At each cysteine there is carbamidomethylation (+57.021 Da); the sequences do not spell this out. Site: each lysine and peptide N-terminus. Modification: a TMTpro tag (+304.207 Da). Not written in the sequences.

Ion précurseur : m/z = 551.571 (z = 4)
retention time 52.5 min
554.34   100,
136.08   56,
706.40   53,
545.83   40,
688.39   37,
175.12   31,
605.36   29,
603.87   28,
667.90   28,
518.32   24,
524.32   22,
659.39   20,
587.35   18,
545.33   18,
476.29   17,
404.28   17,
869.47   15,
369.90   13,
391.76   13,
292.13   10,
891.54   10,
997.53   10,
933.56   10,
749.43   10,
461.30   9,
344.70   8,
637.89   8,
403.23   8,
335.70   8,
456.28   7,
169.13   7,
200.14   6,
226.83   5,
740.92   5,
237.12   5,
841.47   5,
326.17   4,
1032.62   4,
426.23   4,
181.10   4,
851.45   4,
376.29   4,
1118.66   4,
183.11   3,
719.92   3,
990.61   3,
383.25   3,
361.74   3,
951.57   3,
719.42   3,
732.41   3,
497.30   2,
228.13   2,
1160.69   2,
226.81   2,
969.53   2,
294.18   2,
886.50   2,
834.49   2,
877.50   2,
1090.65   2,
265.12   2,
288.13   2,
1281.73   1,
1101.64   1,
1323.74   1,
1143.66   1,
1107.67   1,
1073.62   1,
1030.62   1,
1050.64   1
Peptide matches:
1. VGGSTYQVPVEVRPVRR (prob. 99%)
Calculated monoisotopic mass: 2202.2558 Da | Bonds covered: 11 of 16
Peak annotations:
  554.34 y9^2
  136.08 imm(Y)
  706.40 b5
  545.83 y9-17^2
  688.39 b5-18
  175.12 y1
  605.36 b4
  603.87 y10^2
  667.90 y11^2
  518.32 b3
  659.39 y11-17^2
  587.35 b4-18
  545.33 y9-18^2
  404.28 b1
  869.47 b6
  369.90 y9^3
  391.76 y6^2
  292.13 int YQ
  997.53 b7
  749.43 y12^2
  461.30 b2
  456.28 y7^2
  200.14 int QV-28
  740.92 y12-17^2
  237.12 int TY-28
  841.47 a6
  326.17 int PVE
  851.45 b6-18
  376.29 a1
  383.25 y6-17^2
  497.30 y8-17^2
  228.13 int QV
  969.53 a7
  1090.65 y9-17
  265.12 int TY
  1107.67 y9

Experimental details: For digestion, trypsin was used. Analysis was carried out on Orbitrap Fusion Lumos.